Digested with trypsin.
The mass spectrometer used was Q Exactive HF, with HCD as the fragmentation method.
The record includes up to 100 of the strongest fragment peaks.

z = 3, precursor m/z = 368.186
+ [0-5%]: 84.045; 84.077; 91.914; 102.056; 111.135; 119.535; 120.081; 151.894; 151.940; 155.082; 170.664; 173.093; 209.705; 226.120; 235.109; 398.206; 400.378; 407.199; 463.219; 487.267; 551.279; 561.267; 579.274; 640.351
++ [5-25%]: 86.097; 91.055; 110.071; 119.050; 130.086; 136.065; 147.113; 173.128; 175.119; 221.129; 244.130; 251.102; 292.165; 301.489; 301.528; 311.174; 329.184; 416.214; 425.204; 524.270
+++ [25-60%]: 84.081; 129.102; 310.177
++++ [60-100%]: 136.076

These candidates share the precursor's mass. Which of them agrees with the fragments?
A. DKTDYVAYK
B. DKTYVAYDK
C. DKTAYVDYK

It's C: DKTAYVDYK. Matched b and y ions stand at 4 for A, 4 for B and 8 for C.

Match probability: 99%
Marked peaks:
ion	m/z
Imm-K-17	84.081
y1-18	129.102
y1-17	130.086
Imm-Y	136.076
y1	147.113
b3^2	173.093
b2-18	226.120
internal AY	235.109
b2	244.130
y2-18	292.165
y2	310.177
b4-18	398.206
b4	416.214
y3	425.204
y4	524.270
b5-18	561.267
b5	579.274